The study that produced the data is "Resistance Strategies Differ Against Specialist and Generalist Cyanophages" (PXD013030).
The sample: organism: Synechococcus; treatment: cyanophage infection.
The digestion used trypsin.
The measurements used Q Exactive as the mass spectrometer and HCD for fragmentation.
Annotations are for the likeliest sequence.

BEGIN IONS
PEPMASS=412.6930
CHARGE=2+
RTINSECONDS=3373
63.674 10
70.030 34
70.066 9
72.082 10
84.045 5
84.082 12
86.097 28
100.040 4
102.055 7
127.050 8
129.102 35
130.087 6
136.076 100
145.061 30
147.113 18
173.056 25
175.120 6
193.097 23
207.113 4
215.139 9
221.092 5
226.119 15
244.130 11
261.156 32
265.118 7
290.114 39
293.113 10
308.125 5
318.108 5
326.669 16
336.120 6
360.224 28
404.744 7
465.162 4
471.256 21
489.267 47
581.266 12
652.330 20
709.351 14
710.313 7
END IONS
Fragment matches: 72.082 [Imm-V] | 84.045 [Imm-E-H2O] | 84.082 [Imm-K-NH3] | 102.055 [Imm-E] | 129.102 [y1-H2O] | 130.087 [y1-NH3] | 136.076 [Imm-Y] | 145.061 [a2] | 147.113 [y1] | 173.056 [b2] | 193.097 [int. GY-CO] | 221.092 [int. GY] | 244.130 [y2-NH3] | 261.156 [y2] | 265.118 [int. YE-CO] | 293.113 [int. YE] | 308.125 [a3] | 318.108 [b3-H2O] | 326.669 [y5(2+)] | 336.120 [b3] | 360.224 [y3] | 465.162 [b4] | 471.256 [y4-H2O] | 489.267 [y4] | 652.330 [y5] | 709.351 [y6]
Likeliest peptide: N(deam)GYEVNK, 99%
Molecular formula: C35H53N9O14
Error: +0.3 ppm
Matched intensity: 72%
Backbone bonds with an ion: 6 of 6
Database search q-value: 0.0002
Neutral mass: 823.371 Da
Order not shown by the fragments: none